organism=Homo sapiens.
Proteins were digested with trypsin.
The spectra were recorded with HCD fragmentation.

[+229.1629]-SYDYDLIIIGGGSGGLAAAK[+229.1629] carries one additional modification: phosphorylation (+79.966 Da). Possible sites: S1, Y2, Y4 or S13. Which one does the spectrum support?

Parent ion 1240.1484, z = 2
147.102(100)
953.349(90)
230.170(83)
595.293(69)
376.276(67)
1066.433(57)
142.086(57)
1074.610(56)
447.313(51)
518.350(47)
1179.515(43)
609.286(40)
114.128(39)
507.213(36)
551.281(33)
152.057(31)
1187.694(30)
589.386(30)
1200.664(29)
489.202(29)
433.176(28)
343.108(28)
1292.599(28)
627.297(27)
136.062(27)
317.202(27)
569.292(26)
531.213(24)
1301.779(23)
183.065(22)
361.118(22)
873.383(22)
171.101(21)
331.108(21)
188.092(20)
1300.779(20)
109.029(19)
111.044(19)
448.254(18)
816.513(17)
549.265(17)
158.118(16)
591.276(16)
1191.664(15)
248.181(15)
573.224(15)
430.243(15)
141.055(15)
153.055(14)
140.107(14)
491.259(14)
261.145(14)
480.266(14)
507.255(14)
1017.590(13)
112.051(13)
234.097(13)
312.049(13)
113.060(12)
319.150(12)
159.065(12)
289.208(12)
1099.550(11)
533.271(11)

Site assignment: Y4 ([+229.1629]-SYDY[+79.9663]DLIIIGGGSGGLAAAK[+229.1629]). ion(s): b2 at 480.266 and b3 at 595.293 | fits: Y4 | does not fit: Y2. Modification at Y4 explains b1 at 317.202, b2 at 480.266 and b3 at 595.293; modification at S1 does not. Modification at Y4 explains b5 at 953.349, b6 at 1066.433 and y11 at 1074.610; modification at S13 does not.

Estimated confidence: 99%
Peak identities: 376.276 y1 | 447.313 y2 | 518.350 y3 | 589.386 y4 | 816.513 y7 | 1017.590 y10 | 1074.610 y11 | 1187.694 y12 | 1300.779 y13 | 317.202 b1 | 480.266 b2 | 595.293 b3 | 953.349 b5 | 1066.433 b6 | 1179.515 b7 | 1292.599 b8 | 289.208 a1 | 230.170 cleaved tag | 1301.779 y13 13C